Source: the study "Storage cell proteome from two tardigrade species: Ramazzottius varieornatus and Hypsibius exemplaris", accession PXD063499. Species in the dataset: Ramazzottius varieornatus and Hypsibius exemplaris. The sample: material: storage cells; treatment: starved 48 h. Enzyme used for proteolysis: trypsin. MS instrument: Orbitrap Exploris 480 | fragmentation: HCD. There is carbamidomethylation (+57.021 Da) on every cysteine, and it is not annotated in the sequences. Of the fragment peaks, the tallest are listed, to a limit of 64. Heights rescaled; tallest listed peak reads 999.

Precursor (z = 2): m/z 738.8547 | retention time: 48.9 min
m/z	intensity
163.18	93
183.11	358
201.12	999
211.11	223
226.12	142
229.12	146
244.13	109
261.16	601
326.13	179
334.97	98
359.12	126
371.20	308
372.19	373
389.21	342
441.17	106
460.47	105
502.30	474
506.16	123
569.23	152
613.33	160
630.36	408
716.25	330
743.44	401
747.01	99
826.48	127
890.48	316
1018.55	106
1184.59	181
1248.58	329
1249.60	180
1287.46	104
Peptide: EVDDQM(+15.99)LQIQNK [99%]
Modifications: oxidation on M6 | Theoretical neutral mass: 1475.6926 Da | Mass error: +1.5 ppm | Intensity explained: 85% | Cleavages seen: 8 of 11 | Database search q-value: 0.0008 | Protein: Tubulin beta chain (BV898_09557, A0A1W0WM20) | Position in protein: 325-336 | Species: Hypsibius exemplaris
Marked peaks:
201.12,a2
211.11,b2-H2O
229.12,b2
244.13,y2-NH3
261.16,y2
326.13,b3-H2O
359.12,internal DDQ
371.20,y3-H2O
372.19,y3-NH3
389.21,y3
441.17,b4-H2O
502.30,y4
506.16,internal DDQM(+15.99)
569.23,b5-H2O
613.33,y5-NH3
630.36,y5
716.25,b6-H2O
743.44,y6
826.48,y7-CH4SO
890.48,y7
1018.55,y8
1184.59,y10-CH4SO
1248.58,y10